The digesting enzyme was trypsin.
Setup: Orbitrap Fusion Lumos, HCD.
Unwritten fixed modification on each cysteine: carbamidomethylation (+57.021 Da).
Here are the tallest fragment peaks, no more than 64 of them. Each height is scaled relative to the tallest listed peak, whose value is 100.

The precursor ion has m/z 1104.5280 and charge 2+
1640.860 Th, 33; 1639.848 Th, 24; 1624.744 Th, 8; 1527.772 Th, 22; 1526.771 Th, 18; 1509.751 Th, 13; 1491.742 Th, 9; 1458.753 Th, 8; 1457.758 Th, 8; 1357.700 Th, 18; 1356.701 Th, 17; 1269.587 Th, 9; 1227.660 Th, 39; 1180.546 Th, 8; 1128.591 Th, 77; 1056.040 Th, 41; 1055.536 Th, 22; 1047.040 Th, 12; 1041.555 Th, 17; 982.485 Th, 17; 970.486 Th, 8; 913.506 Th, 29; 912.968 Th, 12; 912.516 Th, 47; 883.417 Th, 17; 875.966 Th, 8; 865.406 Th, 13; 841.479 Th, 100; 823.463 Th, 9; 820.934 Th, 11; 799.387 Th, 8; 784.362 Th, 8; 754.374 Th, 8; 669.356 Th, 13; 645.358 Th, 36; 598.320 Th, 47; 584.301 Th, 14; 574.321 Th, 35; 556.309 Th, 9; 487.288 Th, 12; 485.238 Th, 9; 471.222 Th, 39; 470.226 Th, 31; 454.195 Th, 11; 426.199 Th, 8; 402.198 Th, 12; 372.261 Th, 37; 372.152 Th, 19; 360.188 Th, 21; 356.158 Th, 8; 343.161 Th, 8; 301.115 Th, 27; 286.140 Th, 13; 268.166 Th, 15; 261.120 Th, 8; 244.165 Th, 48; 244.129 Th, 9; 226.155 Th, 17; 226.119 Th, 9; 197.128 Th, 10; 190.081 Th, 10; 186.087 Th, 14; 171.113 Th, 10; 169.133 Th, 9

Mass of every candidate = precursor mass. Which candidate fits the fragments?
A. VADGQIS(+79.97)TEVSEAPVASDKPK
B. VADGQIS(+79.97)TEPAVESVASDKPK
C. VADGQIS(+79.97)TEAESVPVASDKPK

A, sequence VADGQIS(+79.97)TEVSEAPVASDKPK.

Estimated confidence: 95%
Peak labels:
internal-PV-28 169.133
b2 171.113
internal-GQ 186.087
internal-PV 197.128
y2-18 226.155
internal-DK 244.129
y2 244.165
internal-APV 268.166
b3 286.140
internal-DGQ 301.115
b4 343.161
internal-ADGQ 372.152
y3 372.261
internal-ASDK 402.198
b5-17 454.195
internal-PVASD 470.226
b5 471.222
y4 487.288
y5-18 556.309
y5 574.321
b6 584.301
internal-PVASDK 598.320
y6 645.358
b8-98 754.374
y8-18 823.463
y8 841.479
b9-98 883.417
y9 912.516
y18-98^2 912.968
y19-98^2 970.486
b10-98 982.485
y10 1041.555
p-98^2 1055.536
p-98^2 M+1 1056.040
y11 1128.591
y12 1227.660
b13-98 1269.587
y13 1356.701
y13 M+1 1357.700
y14 1457.758
y14 M+1 1458.753
y15-98 1526.771
y15-98 M+1 1527.772
y15 1624.744
y16-98 1639.848
y16-98 M+1 1640.860